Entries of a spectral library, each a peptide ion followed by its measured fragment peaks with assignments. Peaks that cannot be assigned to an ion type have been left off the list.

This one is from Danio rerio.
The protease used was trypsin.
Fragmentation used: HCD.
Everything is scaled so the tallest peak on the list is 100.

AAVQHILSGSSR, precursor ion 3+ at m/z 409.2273
606.322=100.0 <y6>
493.238=76.8 <y5>
719.407=62.3 <y7>
856.466=44.0 <y8>
428.736=39.7 <y8^2>
175.120=36.7 <y1>
143.082=31.6 <b2>
173.129=25.4 <internal LS-CO>
406.205=25.0 <y4>
365.194=24.2 <internal VQH>
143.118=23.7 <internal AV-CO>
483.760=20.4 <y9-H2O^2>
223.156=18.7 <internal HI-CO>
484.256=17.5 <y9-NH3^2>
507.268=13.0 <b5>
251.151=12.9 <internal HI>
171.113=10.2 <internal AV>
436.232=10.0 <internal AVQH>
201.124=9.4 <internal LS>
478.280=9.2 <internal VQHI>
Match probability: 99%